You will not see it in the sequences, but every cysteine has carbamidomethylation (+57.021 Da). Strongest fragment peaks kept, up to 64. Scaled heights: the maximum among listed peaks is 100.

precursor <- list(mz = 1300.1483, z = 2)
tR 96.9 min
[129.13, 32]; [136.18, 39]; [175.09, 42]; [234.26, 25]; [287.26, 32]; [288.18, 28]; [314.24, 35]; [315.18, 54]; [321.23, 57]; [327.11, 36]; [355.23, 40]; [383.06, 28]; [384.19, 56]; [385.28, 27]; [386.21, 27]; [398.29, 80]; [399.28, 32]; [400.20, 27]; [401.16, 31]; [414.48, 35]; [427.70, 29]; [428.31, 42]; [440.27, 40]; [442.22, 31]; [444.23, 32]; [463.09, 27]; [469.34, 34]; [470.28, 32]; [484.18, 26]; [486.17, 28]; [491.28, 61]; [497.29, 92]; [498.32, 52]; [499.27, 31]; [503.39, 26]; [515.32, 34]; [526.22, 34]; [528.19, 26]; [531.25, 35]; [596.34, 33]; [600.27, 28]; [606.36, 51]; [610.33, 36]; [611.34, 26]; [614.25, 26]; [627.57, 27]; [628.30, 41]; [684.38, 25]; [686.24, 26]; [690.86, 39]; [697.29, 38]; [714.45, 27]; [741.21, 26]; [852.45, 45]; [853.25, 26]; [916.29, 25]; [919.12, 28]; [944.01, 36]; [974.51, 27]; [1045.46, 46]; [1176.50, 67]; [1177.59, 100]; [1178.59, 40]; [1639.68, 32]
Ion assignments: y1-H2O 129.13; Y immonium 136.18; y2 234.26; b4 315.18; y3 321.23; b5 428.31; y5 491.28; b6-H2O 497.29; b6 515.32; a7 600.27; y6 606.36; b7-H2O 610.33; b7 628.30; y8 852.45; y11 1176.50
Peptide: TGGVLSLVSM[+15.9949]PSYDPNLFVDGISSK, 90%
Modified residues: oxidation on M10 | Chemical formula: C115H183N27O39S | Share of listed intensity explained: 29% | Cleavages seen: 10 of 24 | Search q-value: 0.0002 | Neutral mass: 2598.282 Da | Order taken from the database: T1-V4, V8-D14, P15-L17, F18-V19, G21-I22, S24-K25

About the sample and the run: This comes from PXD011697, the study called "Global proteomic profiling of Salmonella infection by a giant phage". Experimental condition: organism: Salmonella enterica serovar Typhimurium; material: cells; medium: M9CA medium with glucose. Digestion of the proteins employed trypsin. Spectrometer: Orbitrap Fusion Lumos. Low-resolution MS/MS; allow 0.5 m/z on fragment masses.